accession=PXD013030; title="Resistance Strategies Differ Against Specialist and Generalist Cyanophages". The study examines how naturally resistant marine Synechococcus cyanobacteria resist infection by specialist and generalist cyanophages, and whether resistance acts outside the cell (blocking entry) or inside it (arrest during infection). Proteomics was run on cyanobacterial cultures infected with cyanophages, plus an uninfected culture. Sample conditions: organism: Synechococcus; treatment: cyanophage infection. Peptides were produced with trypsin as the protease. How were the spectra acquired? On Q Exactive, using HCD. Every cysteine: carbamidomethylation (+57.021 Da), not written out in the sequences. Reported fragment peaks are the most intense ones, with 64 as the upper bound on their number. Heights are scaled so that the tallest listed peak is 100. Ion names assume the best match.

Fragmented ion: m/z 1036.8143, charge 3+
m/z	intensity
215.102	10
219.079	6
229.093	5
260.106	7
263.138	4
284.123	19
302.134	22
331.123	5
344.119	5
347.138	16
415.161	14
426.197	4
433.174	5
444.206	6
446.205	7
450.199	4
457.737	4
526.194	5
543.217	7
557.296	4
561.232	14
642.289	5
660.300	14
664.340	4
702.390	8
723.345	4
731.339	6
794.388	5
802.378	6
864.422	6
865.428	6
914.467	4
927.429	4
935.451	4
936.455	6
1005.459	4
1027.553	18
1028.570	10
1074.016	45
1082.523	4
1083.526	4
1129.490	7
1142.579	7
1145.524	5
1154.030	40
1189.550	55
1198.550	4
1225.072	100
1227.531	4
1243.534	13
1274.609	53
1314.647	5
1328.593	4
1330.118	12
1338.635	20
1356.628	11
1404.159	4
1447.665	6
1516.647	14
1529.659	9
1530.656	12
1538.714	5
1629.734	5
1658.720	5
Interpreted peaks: y5 = 702.390 | y7 = 914.467 | y7++ = 457.737 | y8 = 1027.553 | y9 = 1142.579 | y12++ = 723.345 | y18++ = 1074.016 | y19++ = 1154.030 | y20++ = 1189.550 | y21++ = 1225.072 | y22++ = 1274.609 | y23++ = 1338.635 | y24++ = 1404.159 | y25++ = 1447.665 | b2 = 215.102 | b3 = 302.134 | b4 = 433.174 | b5 = 561.232 | b6 = 660.300 | b7 = 731.339 | b8 = 802.378 | y19-NH3++ = 1145.524 | y23-NH3++ = 1330.118 | b3-H2O = 284.123 | b4-H2O = 415.161 | b5-H2O = 543.217 | b6-H2O = 642.289 | int SM = 219.079 | int MQ = 260.106 | int YV = 263.138 | int SMQ = 347.138 | int VSMQ = 446.205
Proposed sequence: DVSMQVAACPNVEYVSTDDIPDEIRER
Est. probability: 0.99
Could also be: none found
Modifications: only the fixed ones; Elemental formula: C129H206N36O49S2; Share of listed intensity explained: 74%; Bonds covered: 13 of 26; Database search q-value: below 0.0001; Observed mass: 3107.421 Da